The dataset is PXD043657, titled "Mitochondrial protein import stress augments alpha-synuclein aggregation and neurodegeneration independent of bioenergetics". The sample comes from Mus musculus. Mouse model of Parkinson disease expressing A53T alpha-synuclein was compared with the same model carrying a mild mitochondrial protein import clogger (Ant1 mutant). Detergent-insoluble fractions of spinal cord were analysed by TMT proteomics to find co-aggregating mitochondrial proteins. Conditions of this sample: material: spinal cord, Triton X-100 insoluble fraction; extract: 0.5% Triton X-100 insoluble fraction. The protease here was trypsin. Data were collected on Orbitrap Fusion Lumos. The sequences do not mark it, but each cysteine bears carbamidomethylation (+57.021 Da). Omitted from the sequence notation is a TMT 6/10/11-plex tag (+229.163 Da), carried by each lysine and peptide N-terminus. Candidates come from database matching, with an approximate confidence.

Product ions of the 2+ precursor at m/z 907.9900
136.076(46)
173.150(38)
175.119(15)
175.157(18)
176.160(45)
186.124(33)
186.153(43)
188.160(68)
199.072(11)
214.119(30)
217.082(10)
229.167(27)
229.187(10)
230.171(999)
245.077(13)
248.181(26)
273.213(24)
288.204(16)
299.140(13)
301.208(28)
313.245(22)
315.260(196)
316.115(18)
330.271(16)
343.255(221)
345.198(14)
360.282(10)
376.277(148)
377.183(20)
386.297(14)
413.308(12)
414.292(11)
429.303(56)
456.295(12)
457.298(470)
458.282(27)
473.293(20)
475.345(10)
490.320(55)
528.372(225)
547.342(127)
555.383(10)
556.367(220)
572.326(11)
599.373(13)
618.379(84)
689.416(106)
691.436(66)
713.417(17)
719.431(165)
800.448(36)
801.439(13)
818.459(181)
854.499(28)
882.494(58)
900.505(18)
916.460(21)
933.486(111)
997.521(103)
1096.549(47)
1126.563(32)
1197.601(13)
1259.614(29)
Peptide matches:
1. INVYYN[+0.9840]EAAGNK 99%
PTMs: deamidation on N6 | Elemental formula: C76[13C]8H129N17[15N]2O25 | Precursor mass error: +2.1 ppm | Intensity explained: 87% | Protein match: Tubulin beta-2A chain (Tubb2a, Q7TMM9) | Position in protein: 47-58 | Species: Mus musculus
Ion assignments: {"376.277": "y1", "490.320": "y2", "547.342": "y3", "618.379": "y4", "689.416": "y5", "818.459": "y6", "933.486": "y7", "1096.549": "y8", "1259.614": "y9", "343.255": "b1", "457.298": "b2", "556.367": "b3", "719.431": "b4", "882.494": "b5", "997.521": "b6", "1126.563": "b7", "1197.601": "b8", "473.293": "y2-NH3", "800.448": "y6-H2O", "801.439": "y6-NH3", "916.460": "y7-NH3", "315.260": "a1", "429.303": "a2", "528.372": "a3", "691.436": "a4", "854.499": "a5", "186.124": "internal NV-CO", "214.119": "internal NV", "217.082": "internal N[+0.9840]E-CO", "245.077": "internal N[+0.9840]E", "316.115": "internal N[+0.9840]EA", "377.183": "internal NVY", "136.076": "Imm-Y", "230.171": "whole tag"}